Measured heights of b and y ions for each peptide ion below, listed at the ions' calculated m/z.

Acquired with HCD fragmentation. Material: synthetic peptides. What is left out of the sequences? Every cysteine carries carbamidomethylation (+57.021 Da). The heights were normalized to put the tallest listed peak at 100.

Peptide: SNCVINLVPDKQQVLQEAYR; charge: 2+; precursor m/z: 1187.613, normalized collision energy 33
175.119 [8%] y1
202.082 [5%] b2
362.113 [37%] b3
409.219 [11%] y3
461.181 [28%] b4
538.262 [7%] y4
574.265 [14%] b5
666.321 [10%] y5
688.308 [12%] b6
737.886 [8%] y12++
779.405 [13%] y6
801.392 [29%] b7
878.473 [7%] y7
900.461 [7%] b8
900.984 [5%] y15++
957.526 [6%] y16++
1006.532 [8%] y8
1007.060 [2%] y17++
1134.590 [8%] y9
1262.685 [24%] y10
1377.712 [4%] y11
1474.765 [100%] y12
1573.833 [16%] y13
1800.960 [5%] y15

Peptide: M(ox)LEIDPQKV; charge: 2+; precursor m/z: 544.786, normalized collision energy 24
118.086 [14%] y1
246.181 [26%] y2
261.127 [65%] b2
374.240 [4%] y3
390.169 [56%] b3
471.293 [82%] y4
486.247 [24%] b8++
503.253 [19%] b4
586.320 [32%] y5
618.280 [60%] b5
699.404 [55%] y6
828.446 [100%] y7
843.392 [38%] b7
941.530 [16%] y8
971.487 [6%] b8

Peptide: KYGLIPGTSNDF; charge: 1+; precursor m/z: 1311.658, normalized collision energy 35
281.113 [1%] y2
292.166 [2%] b2
349.187 [2%] b3
395.156 [1%] y3
462.271 [10%] b4
482.188 [2%] y4
575.355 [18%] b5
583.236 [2%] y5
640.257 [2%] y6
672.408 [1%] b6
729.429 [2%] b7
737.310 [100%] y7
830.477 [2%] b8
850.394 [7%] y8
1146.579 [1%] b11

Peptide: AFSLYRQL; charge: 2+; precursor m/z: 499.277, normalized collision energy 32
219.113 [15%] b2
306.145 [8%] b3
416.262 [6%] y3
579.325 [40%] y4
692.409 [21%] y5
779.441 [100%] y6
926.509 [4%] y7

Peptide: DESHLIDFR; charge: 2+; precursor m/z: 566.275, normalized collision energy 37
175.119 [9%] y1
245.077 [7%] b2
322.187 [100%] y2
400.724 [8%] y6++
437.214 [7%] y3
444.240 [4%] y7++
469.168 [14%] b4
550.298 [15%] y4
582.252 [7%] b5
663.382 [26%] y5
695.336 [2%] b6
800.441 [6%] y6
810.363 [4%] b7
887.473 [5%] y7

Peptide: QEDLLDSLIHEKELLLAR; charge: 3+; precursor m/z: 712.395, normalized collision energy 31
175.119 [12%] y1
246.156 [5%] y2
258.108 [10%] b2
359.240 [8%] y3
373.135 [8%] b3
472.324 [9%] y4
486.219 [3%] b4
486.298 [3%] y8++
554.827 [53%] y9++
585.408 [12%] y5
611.369 [22%] y10++
667.911 [9%] y11++
711.427 [55%] y12++
714.451 [22%] y6
768.941 [100%] y13++
825.483 [79%] y14++
842.546 [29%] y7
882.025 [19%] y15++
939.538 [38%] y16++
971.588 [29%] y8
1004.060 [7%] y17++
1108.647 [32%] y9
1221.731 [6%] y10

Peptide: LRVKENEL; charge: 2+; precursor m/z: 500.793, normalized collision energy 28
132.102 [14%] y1
261.145 [5%] y2
270.192 [19%] b2
313.703 [3%] b5++
369.261 [18%] b3
370.724 [11%] b6++
375.187 [3%] y3
435.246 [100%] b7++
444.251 [93%] y7++
497.356 [27%] b4
626.398 [29%] b5
731.393 [15%] y6
740.441 [31%] b6
869.484 [13%] b7
887.495 [14%] y7

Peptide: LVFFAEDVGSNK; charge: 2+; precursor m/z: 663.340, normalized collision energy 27
147.113 [2%] y1
213.160 [71%] b2
261.156 [4%] y2
348.188 [5%] y3
360.228 [23%] b3
405.209 [16%] y4
483.730 [4%] y9++
504.278 [13%] y5
507.297 [3%] b4
557.264 [23%] y10++
578.334 [2%] b5
619.305 [15%] y6
748.347 [30%] y7
819.384 [80%] y8
966.453 [58%] y9
1113.521 [100%] y10
1212.589 [5%] y11

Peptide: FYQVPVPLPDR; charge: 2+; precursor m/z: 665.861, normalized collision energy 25
175.119 [2%] y1
311.139 [6%] b2
387.199 [4%] y3
397.232 [2%] y7++
439.198 [46%] b3
510.795 [1%] y9++
538.266 [16%] b4
597.336 [12%] y5
635.319 [1%] b5
696.404 [2%] y6
734.387 [2%] b6
793.457 [100%] y7
892.525 [10%] y8
1020.584 [3%] y9

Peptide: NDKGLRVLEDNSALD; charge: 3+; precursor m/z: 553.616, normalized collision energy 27
134.045 [28%] y1
230.077 [4%] b2
247.129 [32%] y2
513.291 [3%] b9++
570.804 [6%] b10++
627.826 [18%] b11++
671.341 [57%] b12++
706.860 [100%] b13++
763.402 [11%] b14++
783.447 [2%] b7
896.531 [2%] b8
1412.713 [2%] b13

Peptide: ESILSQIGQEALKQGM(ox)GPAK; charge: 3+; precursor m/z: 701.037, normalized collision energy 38
147.113 [34%] y1
217.082 [100%] b2
218.150 [5%] y2
315.203 [48%] y3
330.166 [47%] b3
372.224 [69%] y4
519.260 [10%] y5
576.281 [53%] y6
658.341 [5%] b6
665.843 [59%] y13++
704.340 [48%] y7
722.385 [36%] y14++
771.425 [5%] b7
829.930 [27%] y16++
832.435 [60%] y8
886.472 [7%] y17++
945.519 [38%] y9
1016.556 [44%] y10
1145.598 [23%] y11
1330.678 [34%] y13

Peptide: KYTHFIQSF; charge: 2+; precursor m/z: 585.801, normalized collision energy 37
166.086 [100%] y1
253.118 [48%] y2
265.640 [7%] b4++
292.166 [6%] b2
339.174 [17%] b5++
381.177 [5%] y3
393.213 [4%] b3
395.716 [7%] b6++
459.745 [4%] b7++
503.261 [3%] b8++
530.272 [65%] b4
677.341 [50%] b5
778.388 [2%] y6
790.425 [29%] b6
918.483 [8%] b7
1005.515 [2%] b8
1042.499 [1%] y8

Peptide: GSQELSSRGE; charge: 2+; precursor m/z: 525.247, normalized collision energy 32
145.061 [7%] b2
148.060 [2%] y1
205.082 [4%] y2
268.127 [2%] y5++
273.119 [7%] b3
324.669 [4%] y6++
361.183 [4%] y3
402.162 [13%] b4
448.215 [27%] y4
453.220 [2%] y8++
515.246 [3%] b5
535.247 [100%] y5
648.331 [71%] y6
777.374 [66%] y7
845.411 [3%] b8
905.432 [8%] y8